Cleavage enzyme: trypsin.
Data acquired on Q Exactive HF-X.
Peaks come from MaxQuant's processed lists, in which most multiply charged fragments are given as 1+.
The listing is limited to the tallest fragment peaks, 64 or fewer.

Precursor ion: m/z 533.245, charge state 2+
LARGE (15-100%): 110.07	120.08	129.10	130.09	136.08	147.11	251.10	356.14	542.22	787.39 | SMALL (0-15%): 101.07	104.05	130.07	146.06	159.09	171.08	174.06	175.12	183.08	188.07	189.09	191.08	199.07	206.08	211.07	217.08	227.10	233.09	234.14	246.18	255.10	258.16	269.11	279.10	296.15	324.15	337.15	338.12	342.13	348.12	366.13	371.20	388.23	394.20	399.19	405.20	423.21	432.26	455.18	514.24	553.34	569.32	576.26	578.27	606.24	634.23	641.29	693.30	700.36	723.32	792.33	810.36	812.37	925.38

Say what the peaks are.
147.11 y1, 246.18 y2, 432.26 y3, 569.32 y4, 787.39 y6, 394.20 y6(2+), 279.10 b2, 634.23 b5, 129.10 y1-18, 130.09 y1-17, 251.10 a2, 606.24 a5, 296.15 HW-28 internal, 324.15 HW internal, 356.14 AM[Oxidation]H internal, 542.22 AM[Oxidation]HW internal, 104.05 imm. M, 110.07 imm. H, 136.08 imm. Y, 159.09 imm. W

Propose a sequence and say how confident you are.
- DYAM[Oxidation]HWVK: very strong, 99%

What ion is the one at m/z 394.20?
m/z 394.20 is labelled y6(2+), which refers to the last 6 residues (AMHWVK), charge 2+.

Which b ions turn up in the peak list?
b2 and b5.

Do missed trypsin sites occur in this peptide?
Zero missed sites.

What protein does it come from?
Ig-like domain-containing protein (ENSRNOG00000062657, A0A8I6G1P7), residues 66 to 73; it is shared, with other genes numbering 3.